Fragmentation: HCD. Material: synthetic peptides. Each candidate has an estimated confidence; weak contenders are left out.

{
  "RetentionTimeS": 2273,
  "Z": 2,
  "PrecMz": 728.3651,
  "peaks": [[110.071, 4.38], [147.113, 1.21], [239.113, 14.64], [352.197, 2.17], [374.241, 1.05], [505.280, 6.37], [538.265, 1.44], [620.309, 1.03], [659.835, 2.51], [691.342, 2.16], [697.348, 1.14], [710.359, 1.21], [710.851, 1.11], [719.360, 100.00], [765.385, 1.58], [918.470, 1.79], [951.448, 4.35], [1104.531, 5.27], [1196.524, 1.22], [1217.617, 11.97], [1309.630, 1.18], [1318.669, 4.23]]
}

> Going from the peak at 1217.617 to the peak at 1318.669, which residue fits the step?
The gap is 101.052, which matches threonine (T), residue mass 101.048.

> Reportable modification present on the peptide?
Nope.

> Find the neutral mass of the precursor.
1454.716 Da. Working: subtract the proton mass 1.00728 from the m/z, then multiply by 2.

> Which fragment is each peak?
{"y1": 147.113, "y4": 374.241, "y5": 505.280, "y6": 620.309, "y7": 691.342, "y9": 918.470, "y11": 1104.531, "y12": 1217.617, "y13": 1318.669, "y13²⁺": 659.835, "b2": 239.113, "b3": 352.197, "b5": 538.265, "b7": 765.385, "b9": 951.448, "b12": 1196.524, "b13": 1309.630, "precursor-H2O²⁺": 719.360, "imm H": 110.071}

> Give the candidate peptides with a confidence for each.
HTLGENIADMGGLK 99%

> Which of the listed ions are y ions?
y1, y4, y5, y6, y7, y9, y11, y12 and y13.